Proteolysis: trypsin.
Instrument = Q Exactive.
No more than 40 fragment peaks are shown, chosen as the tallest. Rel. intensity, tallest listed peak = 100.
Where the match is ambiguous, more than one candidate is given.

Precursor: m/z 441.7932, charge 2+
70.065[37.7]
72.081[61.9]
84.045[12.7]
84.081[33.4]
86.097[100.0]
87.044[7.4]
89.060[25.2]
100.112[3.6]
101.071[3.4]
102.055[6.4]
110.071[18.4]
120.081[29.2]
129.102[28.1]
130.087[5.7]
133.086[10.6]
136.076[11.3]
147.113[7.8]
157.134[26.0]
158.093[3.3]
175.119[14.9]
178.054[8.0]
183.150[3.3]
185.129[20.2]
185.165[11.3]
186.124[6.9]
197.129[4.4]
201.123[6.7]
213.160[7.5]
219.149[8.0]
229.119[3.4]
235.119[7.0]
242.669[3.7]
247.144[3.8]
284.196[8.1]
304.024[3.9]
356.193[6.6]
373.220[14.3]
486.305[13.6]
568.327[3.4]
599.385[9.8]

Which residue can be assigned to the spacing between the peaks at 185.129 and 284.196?
The spacing comes out at 99.067. That corresponds to valine (V), residue mass 99.068.

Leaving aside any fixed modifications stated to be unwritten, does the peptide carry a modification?
Modifications to report: none.

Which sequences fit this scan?
ALVLLPTR
Estimated probability: 99%

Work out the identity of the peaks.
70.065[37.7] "imm P"
72.081[61.9] "imm V"
84.045[12.7] "?"
84.081[33.4] "?"
86.097[100.0] "imm L/I"
87.044[7.4] "?"
89.060[25.2] "?"
100.112[3.6] "?"
101.071[3.4] "?"
102.055[6.4] "?"
110.071[18.4] "?"
120.081[29.2] "?"
129.102[28.1] "?"
130.087[5.7] "?"
133.086[10.6] "?"
136.076[11.3] "?"
147.113[7.8] "?"
157.134[26.0] "a2"
158.093[3.3] "y1-17"
175.119[14.9] "y1"
178.054[8.0] "?"
183.150[3.3] "?"
185.129[20.2] "b2"
185.165[11.3] "int(LV-28)"
186.124[6.9] "?"
197.129[4.4] "?"
201.123[6.7] "?"
213.160[7.5] "int(LV)"
219.149[8.0] "?"
229.119[3.4] "?"
235.119[7.0] "?"
242.669[3.7] "?"
247.144[3.8] "?"
284.196[8.1] "b3"
304.024[3.9] "?"
356.193[6.6] "y3-17"
373.220[14.3] "y3"
486.305[13.6] "y4"
568.327[3.4] "?"
599.385[9.8] "y5"

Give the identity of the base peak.
It is imm L/I at m/z 86.097: the immonium ion of leucine or isoleucine.

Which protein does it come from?
DEAD/DEAH box RNA helicase family protein (BN1205_070640, B9QLU2), residues 308 to 315.